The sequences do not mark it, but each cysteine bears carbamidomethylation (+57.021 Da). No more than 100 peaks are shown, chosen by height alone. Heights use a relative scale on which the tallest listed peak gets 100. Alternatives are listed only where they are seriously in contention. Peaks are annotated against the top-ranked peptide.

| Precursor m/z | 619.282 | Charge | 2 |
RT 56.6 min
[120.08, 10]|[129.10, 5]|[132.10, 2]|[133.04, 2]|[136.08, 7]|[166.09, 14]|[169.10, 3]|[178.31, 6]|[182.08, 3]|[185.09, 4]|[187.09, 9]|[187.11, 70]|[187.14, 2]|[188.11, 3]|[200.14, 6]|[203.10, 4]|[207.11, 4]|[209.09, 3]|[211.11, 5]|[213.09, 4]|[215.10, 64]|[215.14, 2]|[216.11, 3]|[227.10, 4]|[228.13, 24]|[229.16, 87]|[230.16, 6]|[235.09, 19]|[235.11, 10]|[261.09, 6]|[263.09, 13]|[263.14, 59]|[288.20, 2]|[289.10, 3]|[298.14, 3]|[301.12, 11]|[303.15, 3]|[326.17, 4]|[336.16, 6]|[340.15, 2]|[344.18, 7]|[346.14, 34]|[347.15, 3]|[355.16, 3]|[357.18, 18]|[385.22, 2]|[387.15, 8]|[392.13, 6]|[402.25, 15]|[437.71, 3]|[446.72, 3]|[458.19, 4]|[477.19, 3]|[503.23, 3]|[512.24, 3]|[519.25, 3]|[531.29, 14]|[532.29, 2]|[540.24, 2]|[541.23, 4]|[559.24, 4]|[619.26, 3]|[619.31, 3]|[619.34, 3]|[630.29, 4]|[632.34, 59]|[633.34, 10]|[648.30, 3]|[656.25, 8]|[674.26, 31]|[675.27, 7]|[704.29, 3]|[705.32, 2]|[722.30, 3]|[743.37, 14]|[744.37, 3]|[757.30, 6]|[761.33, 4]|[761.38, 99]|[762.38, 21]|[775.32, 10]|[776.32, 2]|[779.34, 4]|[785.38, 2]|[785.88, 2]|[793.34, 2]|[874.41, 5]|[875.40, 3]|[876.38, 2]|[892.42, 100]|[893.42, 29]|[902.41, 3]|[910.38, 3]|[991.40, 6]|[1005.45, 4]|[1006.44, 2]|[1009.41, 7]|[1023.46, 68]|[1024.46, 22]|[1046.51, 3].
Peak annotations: 132.10 y1, 288.20 y2, 402.25 y3, 531.29 y4, 632.34 y5, 761.38 y6, 892.42 y7, 446.72 y7²⁺, 1023.46 y8, 512.24 y8²⁺, 215.10 b2, 346.14 b3, 477.19 b4, 385.22 y3-NH3, 743.37 y6-H2O, 874.41 y7-H2O, 875.40 y7-NH3, 437.71 y7-H2O²⁺, 1005.45 y8-H2O, 503.23 y8-H2O²⁺, 187.11 a2, 235.09 internal MM-CO, 261.09 internal ME, 263.09 internal MM, 392.13 internal MME, 188.11 a2 iso1, 216.11 b2 iso1, 347.15 b3 iso1, 532.29 y4 iso1, 633.34 y5 iso1, 762.38 y6 iso1, 893.42 y7 iso1, 1024.46 y8 iso1
Proposed peptide: DVMMETENRL (prob. 99%)
Monoisotopic mass: 1236.5479 Da
Matched intensity: 59%
Bond coverage: 8 of 9
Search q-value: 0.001
Organism: Homo sapiens
Neutral mass: 1236.549 Da

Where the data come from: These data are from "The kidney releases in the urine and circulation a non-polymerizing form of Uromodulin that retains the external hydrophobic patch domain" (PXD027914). The material is from Homo sapiens. Immunoprecipitation with anti-THP+EHP antibody; urea denaturation, TCEP reduction, chloroacetamide alkylation, PNGase F deglycosylation, trypsin/LysC or chymotrypsin digestion, C18 cleanup; Orbitrap Fusion Lumos (CID or EThcD) or Exploris 480 with FAIMS. Sample conditions: method: Orbitrap Fusion Lumos, chymotrypsin digest, EThcD. Proteins were cut into peptides with chymotrypsin. Fragment ions were generated by HCD.